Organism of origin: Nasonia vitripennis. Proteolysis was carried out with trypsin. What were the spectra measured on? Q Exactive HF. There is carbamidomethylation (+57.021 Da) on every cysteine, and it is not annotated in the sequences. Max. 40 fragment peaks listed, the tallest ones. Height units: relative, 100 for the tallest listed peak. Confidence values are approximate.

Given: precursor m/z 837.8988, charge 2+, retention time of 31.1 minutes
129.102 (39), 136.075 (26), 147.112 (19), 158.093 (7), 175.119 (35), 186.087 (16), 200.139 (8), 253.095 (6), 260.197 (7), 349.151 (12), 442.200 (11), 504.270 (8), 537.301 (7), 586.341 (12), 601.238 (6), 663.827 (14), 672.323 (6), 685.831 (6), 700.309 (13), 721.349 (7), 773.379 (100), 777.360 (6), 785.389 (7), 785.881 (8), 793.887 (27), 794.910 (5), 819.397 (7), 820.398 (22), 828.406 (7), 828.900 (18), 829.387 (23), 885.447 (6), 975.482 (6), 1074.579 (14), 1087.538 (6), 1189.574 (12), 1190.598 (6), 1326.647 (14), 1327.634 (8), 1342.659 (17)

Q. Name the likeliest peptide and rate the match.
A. NAYHDVYKLEHAQS (0.99)

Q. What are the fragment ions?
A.
mz,ion
136.075,imm Y
158.093,a2
186.087,b2
349.151,b3
442.200,y4
601.238,b5
663.827,y11^2
685.831,b11^2
700.309,b6
721.349,b12^2
828.900,prec-H2O^2
829.387,prec-NH3^2
975.482,y8
1189.574,y10
1326.647,y11

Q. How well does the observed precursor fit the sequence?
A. The m/z calculates to 837.8972, so the error is +1.9 ppm.

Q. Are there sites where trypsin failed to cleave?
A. Missed sites: 1, after K8.